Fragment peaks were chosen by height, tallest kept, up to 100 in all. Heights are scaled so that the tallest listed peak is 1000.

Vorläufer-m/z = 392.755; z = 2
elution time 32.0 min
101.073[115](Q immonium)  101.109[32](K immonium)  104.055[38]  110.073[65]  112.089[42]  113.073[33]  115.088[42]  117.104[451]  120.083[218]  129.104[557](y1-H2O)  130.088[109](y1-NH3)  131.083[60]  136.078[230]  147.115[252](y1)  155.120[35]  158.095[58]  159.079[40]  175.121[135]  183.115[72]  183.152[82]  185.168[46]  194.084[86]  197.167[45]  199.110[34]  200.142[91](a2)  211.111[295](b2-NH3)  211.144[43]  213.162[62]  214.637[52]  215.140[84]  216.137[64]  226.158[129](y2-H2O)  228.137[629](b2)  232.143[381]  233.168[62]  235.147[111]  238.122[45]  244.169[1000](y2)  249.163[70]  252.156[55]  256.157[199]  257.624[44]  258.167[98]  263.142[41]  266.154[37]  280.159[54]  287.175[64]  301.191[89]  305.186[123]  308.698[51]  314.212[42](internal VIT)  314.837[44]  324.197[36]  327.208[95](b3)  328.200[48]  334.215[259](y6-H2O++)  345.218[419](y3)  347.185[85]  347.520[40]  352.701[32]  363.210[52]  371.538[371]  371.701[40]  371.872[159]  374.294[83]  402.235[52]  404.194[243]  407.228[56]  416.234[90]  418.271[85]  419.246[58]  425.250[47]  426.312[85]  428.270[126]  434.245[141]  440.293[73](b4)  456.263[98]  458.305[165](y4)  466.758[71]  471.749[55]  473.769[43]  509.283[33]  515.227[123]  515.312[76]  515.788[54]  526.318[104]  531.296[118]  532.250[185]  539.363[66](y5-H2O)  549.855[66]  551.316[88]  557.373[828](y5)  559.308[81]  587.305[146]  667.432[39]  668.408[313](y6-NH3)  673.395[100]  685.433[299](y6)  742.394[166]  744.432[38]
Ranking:
1) VQVITPK | 0.99
Modified residues: none | Chemical formula: C36H65N9O10 | Bond coverage: 6 of 6 | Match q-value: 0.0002 | Precursor neutral mass: 783.495 Da | Order not shown by the fragments: none

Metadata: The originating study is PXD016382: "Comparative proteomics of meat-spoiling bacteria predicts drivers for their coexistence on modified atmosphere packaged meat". Sample conditions: material: bacterial cells; medium: meat simulation medium; time: exponential growth phase. The proteins were cleaved with trypsin. Which instrument and fragmentation? Q Exactive HF-X and HCD.